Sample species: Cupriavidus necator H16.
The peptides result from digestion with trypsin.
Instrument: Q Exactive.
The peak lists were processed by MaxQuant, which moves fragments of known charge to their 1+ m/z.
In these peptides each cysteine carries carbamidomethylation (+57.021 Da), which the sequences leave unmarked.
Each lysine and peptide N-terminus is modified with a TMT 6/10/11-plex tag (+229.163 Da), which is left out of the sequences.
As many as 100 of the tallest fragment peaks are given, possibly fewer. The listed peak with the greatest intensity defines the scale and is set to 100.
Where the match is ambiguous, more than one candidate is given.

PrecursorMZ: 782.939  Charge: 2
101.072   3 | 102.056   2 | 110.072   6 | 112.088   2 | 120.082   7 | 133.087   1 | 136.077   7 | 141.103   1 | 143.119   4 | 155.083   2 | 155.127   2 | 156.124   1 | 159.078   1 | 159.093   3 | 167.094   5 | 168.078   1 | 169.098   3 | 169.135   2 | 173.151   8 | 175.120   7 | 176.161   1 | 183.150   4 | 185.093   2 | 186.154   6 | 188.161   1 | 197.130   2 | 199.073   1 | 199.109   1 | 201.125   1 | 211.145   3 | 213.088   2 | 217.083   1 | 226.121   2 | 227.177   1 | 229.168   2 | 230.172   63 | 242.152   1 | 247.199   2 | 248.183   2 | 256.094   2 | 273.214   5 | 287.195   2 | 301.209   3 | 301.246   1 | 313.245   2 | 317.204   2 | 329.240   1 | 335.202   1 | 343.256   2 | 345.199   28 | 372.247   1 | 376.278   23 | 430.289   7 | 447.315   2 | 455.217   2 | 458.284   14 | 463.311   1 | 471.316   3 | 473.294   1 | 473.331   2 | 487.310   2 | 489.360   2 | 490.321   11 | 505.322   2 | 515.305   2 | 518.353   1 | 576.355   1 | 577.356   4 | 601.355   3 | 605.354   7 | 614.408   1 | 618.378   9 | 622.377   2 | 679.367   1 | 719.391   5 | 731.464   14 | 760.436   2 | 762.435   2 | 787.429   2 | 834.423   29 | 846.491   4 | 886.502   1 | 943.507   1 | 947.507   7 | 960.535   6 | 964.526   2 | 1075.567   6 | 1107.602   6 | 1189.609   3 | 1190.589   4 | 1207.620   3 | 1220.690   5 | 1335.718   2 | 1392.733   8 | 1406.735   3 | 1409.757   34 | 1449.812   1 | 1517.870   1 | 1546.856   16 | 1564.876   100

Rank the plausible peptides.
{"DLFNDLQNK": "confident"}

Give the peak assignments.
  376.278 y1
  490.321 y2
  618.378 y3
  731.464 y4
  846.491 y5
  960.535 y6
  1107.602 y7
  1220.690 y8
  345.199 b1
  458.284 b2
  605.354 b3
  719.391 b4
  834.423 b5
  947.507 b6
  1075.567 b7
  1189.609 b8
  473.294 y2-NH3
  601.355 y3-NH3
  943.507 y6-NH3
  317.204 a1
  430.289 a2
  577.356 a3
  1564.876 p
  101.072 Q immonium
  120.082 F immonium
  230.172 tag ion

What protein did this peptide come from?
Ubiquinone biosynthesis accessory factor UbiK (ubiK, Q0KEV2), residues 5 to 13.

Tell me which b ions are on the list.
b1, b2, b3, b4, b5, b6, b7 and b8.